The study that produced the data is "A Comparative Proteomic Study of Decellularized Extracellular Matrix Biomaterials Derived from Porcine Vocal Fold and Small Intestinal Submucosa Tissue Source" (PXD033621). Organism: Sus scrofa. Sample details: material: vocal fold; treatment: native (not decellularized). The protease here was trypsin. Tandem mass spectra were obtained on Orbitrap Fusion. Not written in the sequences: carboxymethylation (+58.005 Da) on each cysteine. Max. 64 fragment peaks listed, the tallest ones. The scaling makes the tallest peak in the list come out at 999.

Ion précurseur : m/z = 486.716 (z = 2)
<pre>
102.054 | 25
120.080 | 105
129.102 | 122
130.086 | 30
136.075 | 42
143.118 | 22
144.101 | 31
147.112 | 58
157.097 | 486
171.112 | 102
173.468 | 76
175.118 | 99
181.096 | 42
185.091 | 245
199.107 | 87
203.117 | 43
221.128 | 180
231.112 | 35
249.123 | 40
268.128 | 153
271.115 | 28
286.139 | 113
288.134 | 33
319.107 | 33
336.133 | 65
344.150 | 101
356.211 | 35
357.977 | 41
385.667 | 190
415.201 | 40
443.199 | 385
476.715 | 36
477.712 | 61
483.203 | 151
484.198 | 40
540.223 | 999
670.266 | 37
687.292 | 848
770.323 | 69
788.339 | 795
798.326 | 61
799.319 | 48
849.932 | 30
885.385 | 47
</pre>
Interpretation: SPTFGFCR
Reliability: 99%
Other candidates: none in contention
Mods: only the fixed ones
Theoretical neutral mass: 971.4171 Da
Share of listed intensity explained: 87%
Bonds covered: 7 of 7
Order not shown by the fragments: none
Assignments: y1 at 175.118, y2 at 336.133, y3 at 483.203, y4 at 540.223, y5 at 687.292, y5(2+) at 344.150, y6 at 788.339, y7 at 885.385, y7(2+) at 443.199, b2 at 185.091, b3 at 286.139, y2-17 at 319.107, y5-17 at 670.266, y6-18 at 770.323, y6-18(2+) at 385.667, b3-18 at 268.128, b4-18 at 415.201, a2 at 157.097, parent-18(2+) at 477.712, int. PT-28 at 171.112, int. PT-18 at 181.096, int. PT at 199.107, int. TF-28 at 221.128, int. TF-18 at 231.112, int. TF at 249.123, F immonium at 120.080